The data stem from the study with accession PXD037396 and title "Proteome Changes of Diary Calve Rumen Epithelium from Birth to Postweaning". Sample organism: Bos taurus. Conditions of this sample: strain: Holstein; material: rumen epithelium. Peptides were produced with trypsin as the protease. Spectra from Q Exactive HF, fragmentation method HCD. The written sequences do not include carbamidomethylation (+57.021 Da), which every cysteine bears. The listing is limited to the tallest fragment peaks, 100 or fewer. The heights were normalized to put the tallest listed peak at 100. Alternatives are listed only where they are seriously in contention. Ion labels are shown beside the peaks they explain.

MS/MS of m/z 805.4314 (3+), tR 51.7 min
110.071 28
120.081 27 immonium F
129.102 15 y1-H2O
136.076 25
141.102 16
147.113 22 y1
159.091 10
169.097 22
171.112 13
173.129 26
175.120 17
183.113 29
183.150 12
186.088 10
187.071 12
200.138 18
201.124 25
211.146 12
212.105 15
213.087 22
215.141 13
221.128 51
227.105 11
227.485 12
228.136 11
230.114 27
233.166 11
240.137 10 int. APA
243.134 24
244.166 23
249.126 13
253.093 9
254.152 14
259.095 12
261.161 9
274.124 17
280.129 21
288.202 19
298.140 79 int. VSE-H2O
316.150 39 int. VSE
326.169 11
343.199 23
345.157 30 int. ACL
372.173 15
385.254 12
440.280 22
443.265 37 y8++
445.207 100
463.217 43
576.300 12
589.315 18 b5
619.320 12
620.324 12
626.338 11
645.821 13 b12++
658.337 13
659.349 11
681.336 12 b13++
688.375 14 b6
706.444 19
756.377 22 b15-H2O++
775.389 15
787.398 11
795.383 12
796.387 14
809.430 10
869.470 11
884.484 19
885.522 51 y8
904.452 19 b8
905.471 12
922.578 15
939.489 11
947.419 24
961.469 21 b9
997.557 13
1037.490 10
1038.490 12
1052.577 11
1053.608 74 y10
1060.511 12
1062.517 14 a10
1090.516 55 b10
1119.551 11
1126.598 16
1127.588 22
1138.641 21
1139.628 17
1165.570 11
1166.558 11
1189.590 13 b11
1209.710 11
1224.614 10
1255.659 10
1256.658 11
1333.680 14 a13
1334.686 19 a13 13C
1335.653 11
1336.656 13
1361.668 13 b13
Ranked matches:
  RLGFDVSEGEVTAPAPAACLILK (high)
Mods: only the fixed ones; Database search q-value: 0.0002; Source protein: Phospholysine phosphohistidine inorganic pyrophosphate phosphatase (LHPP, Q0VD18); Species: Bos taurus; Neutral mass: 2413.272 Da; Residues the ladder does not order: R1-D5, S7-E8, P14-A15, P16-L22